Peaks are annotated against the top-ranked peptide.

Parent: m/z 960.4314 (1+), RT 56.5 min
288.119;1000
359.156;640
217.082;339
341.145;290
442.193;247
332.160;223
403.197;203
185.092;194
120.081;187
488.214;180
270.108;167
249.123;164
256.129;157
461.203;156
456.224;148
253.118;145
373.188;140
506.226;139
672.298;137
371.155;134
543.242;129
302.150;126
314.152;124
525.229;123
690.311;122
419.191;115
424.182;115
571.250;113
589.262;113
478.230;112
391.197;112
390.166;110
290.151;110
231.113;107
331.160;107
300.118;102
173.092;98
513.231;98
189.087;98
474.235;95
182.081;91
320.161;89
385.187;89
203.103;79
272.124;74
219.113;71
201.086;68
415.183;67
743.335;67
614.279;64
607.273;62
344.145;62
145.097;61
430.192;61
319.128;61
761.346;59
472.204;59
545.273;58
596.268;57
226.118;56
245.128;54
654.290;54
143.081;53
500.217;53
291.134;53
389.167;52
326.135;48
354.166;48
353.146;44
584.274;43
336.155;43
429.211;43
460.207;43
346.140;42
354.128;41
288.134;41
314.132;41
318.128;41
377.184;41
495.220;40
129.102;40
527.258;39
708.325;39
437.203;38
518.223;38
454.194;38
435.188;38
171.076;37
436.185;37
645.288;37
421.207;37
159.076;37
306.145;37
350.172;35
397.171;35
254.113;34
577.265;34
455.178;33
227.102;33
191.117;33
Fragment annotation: immonium F at 120.081 | y1 at 182.081 | a2 at 189.087 | b2 at 217.082 | y2 at 253.118 | internal EAA-H2O at 254.113 | internal EAA at 272.124 | b3 at 288.119 | internal AAF at 290.151 | internal AFT-H2O at 302.150 | internal AFT at 320.161 | a4 at 331.160 | internal FTT-H2O at 332.160 | y3-H2O at 336.155 | b4-H2O at 341.145 | internal FTT at 350.172 | y3 at 354.166 | b4 at 359.156 | internal AAFT at 391.197 | internal EAAF at 419.191 | internal AFTT at 421.207 | y4-H2O at 437.203 | a5 at 478.230 | b5-H2O at 488.214 | b5 at 506.226 | y5-H2O at 584.274 | b6-H2O at 589.262 | b6 at 607.273 | b7-H2O at 690.311 | b7 at 708.325 | b8-H2O at 761.346
Putative peptide: SEAAFTTAY, 99%
PTMs: none
Elemental formula: C43H61N9O16
Calculated monoisotopic mass: 959.4236 Da
Cleavages seen: 7 of 8
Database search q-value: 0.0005
Organism: Homo sapiens
Neutral mass: 959.424 Da
Residues the ladder does not order: S1-E2

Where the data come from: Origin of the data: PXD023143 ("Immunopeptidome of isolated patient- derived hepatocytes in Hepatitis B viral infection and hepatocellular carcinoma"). Organism(s): Homo sapiens. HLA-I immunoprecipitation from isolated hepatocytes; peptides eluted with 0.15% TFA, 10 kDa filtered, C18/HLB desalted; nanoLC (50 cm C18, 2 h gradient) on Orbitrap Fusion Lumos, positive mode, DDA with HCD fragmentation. Recorded for this sample: extract: HLA-I bound peptides (immunoprecipitation). Measurement was carried out with no protease digestion. Spectra from Orbitrap Fusion Lumos, fragmentation method HCD.